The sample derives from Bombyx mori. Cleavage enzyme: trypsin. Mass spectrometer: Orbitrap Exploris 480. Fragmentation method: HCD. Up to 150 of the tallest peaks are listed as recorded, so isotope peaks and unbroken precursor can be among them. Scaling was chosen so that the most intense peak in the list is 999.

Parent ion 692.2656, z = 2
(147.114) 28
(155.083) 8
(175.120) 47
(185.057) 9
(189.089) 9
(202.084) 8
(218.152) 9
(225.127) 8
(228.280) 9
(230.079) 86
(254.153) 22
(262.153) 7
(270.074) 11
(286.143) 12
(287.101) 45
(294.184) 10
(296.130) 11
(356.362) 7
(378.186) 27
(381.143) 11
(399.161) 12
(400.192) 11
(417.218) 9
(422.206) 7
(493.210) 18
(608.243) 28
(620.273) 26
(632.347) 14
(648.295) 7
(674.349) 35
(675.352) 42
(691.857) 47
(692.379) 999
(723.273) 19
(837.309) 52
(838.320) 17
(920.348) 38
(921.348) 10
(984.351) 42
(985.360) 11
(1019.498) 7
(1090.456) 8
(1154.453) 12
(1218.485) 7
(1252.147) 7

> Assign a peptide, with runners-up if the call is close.
  NDGLM[Oxidation]NDDDC[Carbamidomethyl]AK, probability 0.99

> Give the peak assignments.
147.11 [y1], 218.15 [y2], 378.19 [y3], 493.21 [y4], 608.24 [y5], 723.27 [y6], 837.31 [y7], 984.35 [y8], 1154.45 [y10], 230.08 [b2], 287.10 [b3], 400.19 [b4], 920.35 [y8-CH4SO], 1090.46 [y10-CH4SO], 270.07 [b3-NH3], 202.08 [a2], 286.14 [int(DGL)], 838.32 [y7 iso1], 921.35 [y8-CH4SO iso1], 985.36 [y8 iso1]

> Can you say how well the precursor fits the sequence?
The calculated m/z is 692.2612, so the error is +6.4 ppm.

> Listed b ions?
b2, b3 and b4.